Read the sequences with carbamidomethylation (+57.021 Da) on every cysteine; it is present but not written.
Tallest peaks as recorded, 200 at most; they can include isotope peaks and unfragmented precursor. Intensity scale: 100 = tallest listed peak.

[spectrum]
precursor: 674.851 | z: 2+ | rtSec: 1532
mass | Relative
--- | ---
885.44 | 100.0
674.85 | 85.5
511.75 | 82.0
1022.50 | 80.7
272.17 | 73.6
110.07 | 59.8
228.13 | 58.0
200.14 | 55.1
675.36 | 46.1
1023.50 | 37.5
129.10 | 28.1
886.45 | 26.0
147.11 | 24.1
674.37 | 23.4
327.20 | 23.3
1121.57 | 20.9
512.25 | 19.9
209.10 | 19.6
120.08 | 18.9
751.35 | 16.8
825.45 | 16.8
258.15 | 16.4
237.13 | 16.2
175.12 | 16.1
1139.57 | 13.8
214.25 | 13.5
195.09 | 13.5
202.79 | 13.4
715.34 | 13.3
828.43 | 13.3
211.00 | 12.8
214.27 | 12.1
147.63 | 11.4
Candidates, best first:
  NLVHGLEANEPR	high, 99%
Bond coverage: 7 of 11; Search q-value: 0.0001; From protein: fumarate hydratase (ASPBRDRAFT_129876, A0A1L9UEA4); Location: 467-478; Species: Aspergillus brasiliensis; Residues the ladder does not order: N1-L2, E7-E10
Ions assigned:
Imm-H	110.07
y_1	175.12
int HG	195.09
a_2	200.14
b_2	228.13
int VH	237.13
y_2	272.17
b_3	327.20
y_9 2+	511.75
y_9 2+ 13C	512.25
p 2+	674.85
p 2+ 13C	675.36
y_6	715.34
y_7	828.43
y_8	885.44
y_8 13C	886.45
y_9	1022.50
y_9 13C	1023.50
y_10	1121.57

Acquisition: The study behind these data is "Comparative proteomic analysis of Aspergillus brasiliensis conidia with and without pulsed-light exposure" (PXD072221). The sample was sourced from Aspergillus brasiliensis CBS 101740. Proteins briefly migrated in SDS-PAGE, excised as a single band, cysteines alkylated, trypsin digested; label-free LC-MS/MS on a Q Exactive HF. Recorded for this sample: strain: CBS 101740; material: conidia; treatment: pulsed light; dose: 1.24 J/cm2. The sample was digested using trypsin. The peptides were measured on Q Exactive HF.